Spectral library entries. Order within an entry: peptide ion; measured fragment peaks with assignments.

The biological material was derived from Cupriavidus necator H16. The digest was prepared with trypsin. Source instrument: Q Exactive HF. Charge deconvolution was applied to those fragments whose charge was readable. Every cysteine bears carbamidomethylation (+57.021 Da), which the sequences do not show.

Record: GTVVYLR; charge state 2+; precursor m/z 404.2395
1. 101.072|39
2. 112.087|25 R-17 immonium
3. 113.071|306
4. 115.087|47
5. 116.071|67
6. 117.067|33
7. 120.082|78
8. 120.154|26
9. 129.102|55
10. 131.082|435 a2
11. 136.076|237 Y immonium
12. 141.067|162 b2-18
13. 155.118|30
14. 156.113|62
15. 157.109|31 y1-18
16. 157.133|34
17. 158.093|114 y1-17
18. 159.077|232 b2
19. 160.507|30
20. 171.149|302 int(VV-28)
21. 173.129|131
22. 175.119|661 y1
23. 179.081|32
24. 185.127|28
25. 195.113|41
26. 199.145|100 int(VV)
27. 210.741|179
28. 212.140|140
29. 235.145|81 int(VY-28)
30. 236.144|27
31. 240.135|414 b3-18
32. 249.160|132 int(YL-28)
33. 250.158|42
34. 258.146|42 b3
35. 263.140|96 int(VY)
36. 271.177|206 y2-17
37. 277.155|73 int(YL)
38. 288.203|149 y2
39. 305.539|27
40. 322.187|92
41. 392.177|30
42. 416.230|45
43. 431.465|28
44. 434.241|74 y3-17
45. 451.267|802 y3
46. 460.291|48
47. 533.308|32 y4-17
48. 550.335|1000 y4
49. 649.402|423 y5
Posterior probability: 99%